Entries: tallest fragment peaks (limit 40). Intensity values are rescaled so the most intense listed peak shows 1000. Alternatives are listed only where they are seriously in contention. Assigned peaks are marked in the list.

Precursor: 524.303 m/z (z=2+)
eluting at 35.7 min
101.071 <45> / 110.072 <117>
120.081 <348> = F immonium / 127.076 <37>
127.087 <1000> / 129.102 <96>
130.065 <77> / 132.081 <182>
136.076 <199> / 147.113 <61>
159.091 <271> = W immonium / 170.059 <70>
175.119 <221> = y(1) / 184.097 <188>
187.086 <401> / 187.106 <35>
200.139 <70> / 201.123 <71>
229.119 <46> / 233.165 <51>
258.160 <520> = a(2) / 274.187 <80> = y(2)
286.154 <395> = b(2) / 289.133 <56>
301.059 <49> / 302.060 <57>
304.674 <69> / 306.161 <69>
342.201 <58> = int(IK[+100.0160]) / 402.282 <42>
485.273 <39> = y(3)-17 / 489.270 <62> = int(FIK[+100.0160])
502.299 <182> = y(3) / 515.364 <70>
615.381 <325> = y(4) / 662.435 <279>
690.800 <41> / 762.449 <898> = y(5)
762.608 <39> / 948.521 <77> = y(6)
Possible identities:
* VWFIK[+100.0160]VR [99%]
PTMs: succinylation on K5 | Elemental formula: C52H78N12O11 | Calculated monoisotopic mass: 1046.5913 Da | Explained intensity: 50% | Cleavages seen: 6 of 6 | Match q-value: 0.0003 | Taxon: Mus musculus

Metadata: Biological source: Mus musculus. Recorded for this sample: strain: C57BL/6; material: brain tissue; treatment: sham (saline injection); time: 3 days after surgery; extract: succinyllysine-enriched peptides. Enzyme used for proteolysis: trypsin. Recorded with HCD fragmentation (instrument: Q Exactive HF).